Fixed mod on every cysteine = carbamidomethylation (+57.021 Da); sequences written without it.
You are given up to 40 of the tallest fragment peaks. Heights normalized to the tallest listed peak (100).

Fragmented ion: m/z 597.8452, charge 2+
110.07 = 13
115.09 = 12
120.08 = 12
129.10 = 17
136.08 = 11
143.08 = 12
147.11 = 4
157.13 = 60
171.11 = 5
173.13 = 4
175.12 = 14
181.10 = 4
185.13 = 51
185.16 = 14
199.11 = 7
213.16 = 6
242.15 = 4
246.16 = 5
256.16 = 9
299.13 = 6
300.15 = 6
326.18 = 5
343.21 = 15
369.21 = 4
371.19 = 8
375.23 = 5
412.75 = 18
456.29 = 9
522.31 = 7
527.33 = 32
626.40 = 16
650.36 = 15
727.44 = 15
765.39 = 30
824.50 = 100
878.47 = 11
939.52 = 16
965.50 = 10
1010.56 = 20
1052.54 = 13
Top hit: ALADPTVALPAR (very high, 99%)
Chemical formula: C53H91N15O16
Mass error: -0.8 ppm
Bond coverage: 10 of 11
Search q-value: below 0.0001
Source protein: Equilibrative nucleoside transporter 1 (Slc29a1, Q9JIM1)
Residues: 62-73
Organism: Mus musculus
Order taken from the database: A1-L2
Identified fragments:
a2+	157.13
internal-VA	171.11
y1+	175.12
internal-PT-H2O	181.10
b2+	185.13
internal-PT	199.11
y2+	246.16
b3+	256.16
internal-LAD	300.15
y3-NH3+	326.18
y3+	343.21
internal-PTVA	369.21
b4+	371.19
y8++	412.75
y4+	456.29
y5+	527.33
y6+	626.40
y7+	727.44
y8+	824.50
y9+	939.52
y10+	1010.56
Looks chimeric with: AASSIDQFSIR (2+), giving b2+ 143.08, y3+ 375.23, y4+ 522.31, y5+ 650.36, y6+ 765.39, y7+ 878.47, y8+ 965.50, y9+ 1052.54

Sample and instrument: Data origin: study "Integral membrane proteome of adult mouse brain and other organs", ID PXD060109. The sample is from Mus musculus. Experimental condition: genotype: wild type; material: kidney; extract: integral membrane fraction (carbonate-extracted); time: adult. Digestion enzyme: trypsin.